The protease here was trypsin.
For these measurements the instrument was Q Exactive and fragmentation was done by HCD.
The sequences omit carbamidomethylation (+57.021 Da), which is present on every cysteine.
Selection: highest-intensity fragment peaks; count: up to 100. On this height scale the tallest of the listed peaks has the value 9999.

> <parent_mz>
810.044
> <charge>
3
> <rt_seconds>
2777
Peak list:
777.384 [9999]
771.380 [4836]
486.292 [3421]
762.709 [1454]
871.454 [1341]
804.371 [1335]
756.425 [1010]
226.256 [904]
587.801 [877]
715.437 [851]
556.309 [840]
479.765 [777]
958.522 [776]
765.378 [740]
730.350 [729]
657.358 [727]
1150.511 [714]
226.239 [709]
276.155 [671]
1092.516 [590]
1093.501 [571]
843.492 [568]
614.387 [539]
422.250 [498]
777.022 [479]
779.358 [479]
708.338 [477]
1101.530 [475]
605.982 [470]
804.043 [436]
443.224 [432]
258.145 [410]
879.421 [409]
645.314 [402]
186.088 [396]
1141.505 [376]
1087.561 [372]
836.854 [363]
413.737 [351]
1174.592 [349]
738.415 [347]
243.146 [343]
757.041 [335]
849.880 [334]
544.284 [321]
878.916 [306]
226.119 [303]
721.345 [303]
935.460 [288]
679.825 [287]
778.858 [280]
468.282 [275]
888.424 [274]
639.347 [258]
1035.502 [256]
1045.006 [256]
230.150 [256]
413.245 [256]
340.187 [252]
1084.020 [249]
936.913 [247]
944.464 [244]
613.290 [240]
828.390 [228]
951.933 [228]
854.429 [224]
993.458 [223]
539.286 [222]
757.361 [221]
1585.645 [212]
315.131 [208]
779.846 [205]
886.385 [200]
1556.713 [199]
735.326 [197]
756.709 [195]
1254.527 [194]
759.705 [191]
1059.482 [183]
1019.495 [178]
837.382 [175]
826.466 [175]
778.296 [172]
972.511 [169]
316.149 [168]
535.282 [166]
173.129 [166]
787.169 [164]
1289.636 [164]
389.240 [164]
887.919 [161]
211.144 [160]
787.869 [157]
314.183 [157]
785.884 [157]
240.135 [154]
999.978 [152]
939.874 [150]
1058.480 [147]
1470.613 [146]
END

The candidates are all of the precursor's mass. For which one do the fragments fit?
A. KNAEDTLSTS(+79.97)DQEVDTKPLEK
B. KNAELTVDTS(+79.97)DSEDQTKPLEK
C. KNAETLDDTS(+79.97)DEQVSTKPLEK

KNAELTVDTS(+79.97)DSEDQTKPLEK, option B.

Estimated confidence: very strong, 98%
Fragment assignments: NA internal = 186.088 | PL internal = 211.144 | b2-NH3 = 226.119 | TK internal = 230.150 | b2 = 243.146 | y2-H2O = 258.145 | y2 = 276.155 | b3 = 314.183 | NAE internal = 315.131 | TVD internal = 316.149 | PLE internal = 340.187 | y3 = 389.240 | y7-H2O 2+ = 413.245 | y7-NH3 2+ = 413.737 | y7 2+ = 422.250 | b4 = 443.224 | y4-H2O = 468.282 | y8 2+ = 479.765 | y4 = 486.292 | y9-H2O 2+ = 535.282 | b5-NH3 = 539.286 | y9 2+ = 544.284 | b5 = 556.309 | y10 2+ = 587.801 | y5 = 614.387 | b6-H2O = 639.347 | y11 2+ = 645.314 | b6 = 657.358 | y12-H3PO4 2+ = 679.825 | y6 = 715.437 | y13-H3PO4 2+ = 730.350 | b7-H2O = 738.415 | b7 = 756.425 | parent-H3PO4 3+ = 777.384 | y14-H3PO4 2+ = 787.869 | parent-H2O 3+ = 804.043 | parent-NH3 3+ = 804.371 | y7-NH3 = 826.466 | y14 2+ = 836.854 | y7 = 843.492 | b8-NH3 = 854.429 | b8 = 871.454 | y15 2+ = 886.385 | y16-H3PO4 2+ = 887.919 | y16-H3PO4 2+ 13C = 888.424 | y16 2+ = 936.913 | y17-H3PO4 2+ = 944.464 | y8 = 958.522 | b9 = 972.511 | y17 2+ = 993.458 | y9 = 1087.561 | b20-H3PO4 2+ = 1092.516 | y19 2+ = 1093.501 | y20-H3PO4 2+ = 1101.530 | b20 2+ = 1141.505 | y20 2+ = 1150.511 | y10 = 1174.592 | b11 = 1254.527 | y11 = 1289.636 | b13 = 1470.613 | b14 = 1585.645